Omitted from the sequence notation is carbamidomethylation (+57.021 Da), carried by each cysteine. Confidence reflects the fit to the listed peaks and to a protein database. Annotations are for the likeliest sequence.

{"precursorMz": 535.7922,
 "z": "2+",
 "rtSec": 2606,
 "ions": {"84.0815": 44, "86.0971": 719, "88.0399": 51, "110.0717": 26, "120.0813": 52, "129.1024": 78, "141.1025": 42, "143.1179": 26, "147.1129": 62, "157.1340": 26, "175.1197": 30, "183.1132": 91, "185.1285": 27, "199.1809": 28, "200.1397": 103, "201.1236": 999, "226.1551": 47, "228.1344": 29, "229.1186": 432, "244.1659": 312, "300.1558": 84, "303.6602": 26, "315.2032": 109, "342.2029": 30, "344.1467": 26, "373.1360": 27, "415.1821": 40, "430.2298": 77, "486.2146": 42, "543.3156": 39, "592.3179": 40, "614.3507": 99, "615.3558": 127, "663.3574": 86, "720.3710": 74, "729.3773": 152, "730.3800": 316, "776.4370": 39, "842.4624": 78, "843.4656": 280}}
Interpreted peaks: y1 (147.1129); y2 (244.1659); y3 (315.2032); y4 (430.2298); y5 (543.3156); y6 (614.3507); y7 (729.3773); y8 (842.4624); b2 (229.1186); b3 (342.2029); y1-18 (129.1024); y2-18 (226.1551); a1 (88.0399); a2 (201.1236); int AI-28 (157.1340); int AI (185.1285); int LDA (300.1558); int DAID (415.1821); imm. K-17 (84.0815); imm. L/I (86.0971)
Best candidate: DLLDAIDAPK (high)
Backbone bonds with an ion: 8 of 9
Residues the ladder does not order: D1-L2

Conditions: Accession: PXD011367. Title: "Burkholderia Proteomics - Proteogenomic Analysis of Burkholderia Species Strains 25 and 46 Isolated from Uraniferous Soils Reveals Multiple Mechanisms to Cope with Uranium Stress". The sample material stems from Burkholderia sp. H5.7(2011). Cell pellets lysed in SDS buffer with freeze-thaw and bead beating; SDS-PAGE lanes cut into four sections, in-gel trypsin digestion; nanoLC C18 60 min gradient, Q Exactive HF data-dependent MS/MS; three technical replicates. The sample: strain: SRS-46; genome: SAMN08567954; material: cells; treatment: untreated (no uranium); dose: 0 µM uranium; time: 1 day; medium: 4 M medium with 0.04% yeast extract. Proteolysis: trypsin.